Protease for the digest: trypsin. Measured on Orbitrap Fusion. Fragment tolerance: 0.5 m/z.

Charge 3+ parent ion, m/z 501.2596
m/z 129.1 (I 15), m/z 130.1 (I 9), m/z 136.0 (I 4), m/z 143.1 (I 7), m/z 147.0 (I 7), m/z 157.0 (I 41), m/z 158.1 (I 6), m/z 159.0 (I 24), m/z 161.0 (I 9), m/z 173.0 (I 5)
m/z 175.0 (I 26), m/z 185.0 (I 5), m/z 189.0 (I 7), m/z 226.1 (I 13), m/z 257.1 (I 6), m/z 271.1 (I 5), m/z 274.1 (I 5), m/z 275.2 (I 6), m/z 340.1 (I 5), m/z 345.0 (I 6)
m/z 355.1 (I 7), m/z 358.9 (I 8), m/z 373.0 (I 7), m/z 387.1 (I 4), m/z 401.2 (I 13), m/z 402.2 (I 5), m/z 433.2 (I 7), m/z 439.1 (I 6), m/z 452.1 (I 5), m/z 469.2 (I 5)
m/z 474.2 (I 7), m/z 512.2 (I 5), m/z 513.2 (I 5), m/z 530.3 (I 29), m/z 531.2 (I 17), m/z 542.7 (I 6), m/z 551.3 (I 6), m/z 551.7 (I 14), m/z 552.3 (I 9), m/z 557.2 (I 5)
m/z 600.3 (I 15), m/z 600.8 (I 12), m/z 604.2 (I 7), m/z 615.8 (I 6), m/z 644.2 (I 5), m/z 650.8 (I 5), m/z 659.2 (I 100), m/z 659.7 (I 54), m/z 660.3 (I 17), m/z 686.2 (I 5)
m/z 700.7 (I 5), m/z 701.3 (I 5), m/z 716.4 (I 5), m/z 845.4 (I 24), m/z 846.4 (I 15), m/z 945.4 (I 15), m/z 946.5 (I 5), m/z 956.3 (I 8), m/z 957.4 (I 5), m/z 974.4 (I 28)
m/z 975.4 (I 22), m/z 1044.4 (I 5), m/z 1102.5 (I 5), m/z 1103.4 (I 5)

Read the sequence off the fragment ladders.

From precursor m/z 501.2596 and charge 3+, the neutral mass comes to 1500.757 Da.

y series, read from the C-terminus, beginning at water plus a proton (19.018):
y1 175.0: +156.0 = R
y3 401.2: +226.2 = perhaps E + P, or L/I + L/I (order unknown)
y4 530.3: +129.1 = E
y5 659.2: +128.9 = E
y6 845.4: +186.2 = W
y7 974.4: +129.0 = E
y8 1102.5: +128.1 = K/Q
MH+ minus the last y ion: 399.3 = an open gap

Together the steps give <gap 399.3>(K/Q)EWEE<gap 226.2>R, with each open stretch written as its mass.

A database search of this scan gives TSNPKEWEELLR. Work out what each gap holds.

The gap of 399.3 is TSNP, calculated 399.175.
The gap of 226.2 is LL, calculated 226.168.
The peptide's calculated mass is 1500.757 Da.

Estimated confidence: 99%
Fragment assignments:
mz,ion
157.0,y1-H2O
159.0,W immonium
161.0,a2
175.0,y1
189.0,b2
271.1,y2-NH3
401.2,y3
512.2,y4-H2O
530.3,y4
551.3,b9^2
600.3,y9^2
659.2,y5
845.4,y6
846.4,y6+i
974.4,y7
975.4,y7+i
1102.5,y8